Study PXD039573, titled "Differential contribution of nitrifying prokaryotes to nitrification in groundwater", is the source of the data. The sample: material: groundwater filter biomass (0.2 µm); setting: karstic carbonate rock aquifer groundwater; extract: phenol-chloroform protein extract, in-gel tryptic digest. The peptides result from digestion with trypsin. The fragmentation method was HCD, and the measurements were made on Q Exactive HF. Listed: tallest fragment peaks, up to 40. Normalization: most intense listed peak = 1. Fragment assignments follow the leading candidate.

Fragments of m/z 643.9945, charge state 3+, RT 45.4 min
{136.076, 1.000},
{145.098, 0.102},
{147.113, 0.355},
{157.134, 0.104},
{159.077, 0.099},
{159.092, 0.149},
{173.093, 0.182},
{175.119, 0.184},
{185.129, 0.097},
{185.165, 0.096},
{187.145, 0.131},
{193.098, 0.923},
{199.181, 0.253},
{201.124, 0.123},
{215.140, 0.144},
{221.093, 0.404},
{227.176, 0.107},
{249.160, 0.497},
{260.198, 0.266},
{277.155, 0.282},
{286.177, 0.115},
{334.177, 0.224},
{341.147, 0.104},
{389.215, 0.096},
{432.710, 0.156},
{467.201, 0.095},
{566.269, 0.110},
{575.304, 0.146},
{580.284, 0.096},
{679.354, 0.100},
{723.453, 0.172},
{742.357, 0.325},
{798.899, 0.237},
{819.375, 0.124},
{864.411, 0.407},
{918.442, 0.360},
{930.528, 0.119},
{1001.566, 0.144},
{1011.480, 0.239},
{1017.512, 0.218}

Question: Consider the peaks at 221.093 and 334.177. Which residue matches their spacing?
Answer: The residue mass of leucine or isoleucine (L/I) is 113.084, which matches the gap of 113.084.

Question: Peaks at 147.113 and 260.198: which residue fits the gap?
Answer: With a residue mass of 113.084, leucine or isoleucine (L/I) matches the gap of 113.085.

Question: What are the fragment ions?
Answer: y1 147.113 | y2 260.198 | y5 575.304 | y7 819.375 | y8 918.442 | y9 1017.512 | y13 2+ 742.357 | y14 2+ 798.899 | b2 221.093 | b3 334.177 | a2 193.098 | internal-IT-CO 187.145 | internal-II-CO 199.181 | internal-IT 215.140 | internal-II 227.176 | internal-YI-CO 249.160 | internal-YI 277.155 | internal-TNNH 467.201 | Y immonium 136.076

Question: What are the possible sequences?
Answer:
* GYIITNNHVVEDADELK (99%)

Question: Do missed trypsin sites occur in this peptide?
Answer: None.

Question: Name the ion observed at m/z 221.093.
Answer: Identity of m/z 221.093: b2 - the first 2 residues (GY), charge 1+.